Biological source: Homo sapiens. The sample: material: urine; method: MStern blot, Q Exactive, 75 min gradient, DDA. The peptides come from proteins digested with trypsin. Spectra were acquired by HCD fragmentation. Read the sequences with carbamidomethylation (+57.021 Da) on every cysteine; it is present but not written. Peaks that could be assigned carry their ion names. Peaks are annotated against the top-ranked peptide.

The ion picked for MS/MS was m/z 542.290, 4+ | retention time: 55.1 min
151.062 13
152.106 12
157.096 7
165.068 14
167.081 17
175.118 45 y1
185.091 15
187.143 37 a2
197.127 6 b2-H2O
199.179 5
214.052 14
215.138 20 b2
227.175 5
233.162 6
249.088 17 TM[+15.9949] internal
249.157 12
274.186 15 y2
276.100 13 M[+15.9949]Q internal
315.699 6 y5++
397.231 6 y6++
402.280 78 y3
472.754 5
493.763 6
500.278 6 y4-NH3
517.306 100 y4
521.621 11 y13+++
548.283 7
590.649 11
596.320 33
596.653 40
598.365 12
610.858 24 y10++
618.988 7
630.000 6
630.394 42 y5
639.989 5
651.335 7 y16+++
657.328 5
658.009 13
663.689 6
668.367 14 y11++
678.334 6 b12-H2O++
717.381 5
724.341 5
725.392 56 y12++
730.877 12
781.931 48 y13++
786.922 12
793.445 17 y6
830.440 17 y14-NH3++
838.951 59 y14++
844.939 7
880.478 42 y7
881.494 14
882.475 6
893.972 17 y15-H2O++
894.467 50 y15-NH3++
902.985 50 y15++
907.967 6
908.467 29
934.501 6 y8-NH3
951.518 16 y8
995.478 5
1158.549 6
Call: LTM[+15.9949]QNLNDRLASYLDKVR
Reliability: 0.50
Alternative assignments: ITM[+15.9949]QNLNDRLASYLDKVR - 0.50
I/L variants: identical fragment masses.
Observed mass: 2165.131 Da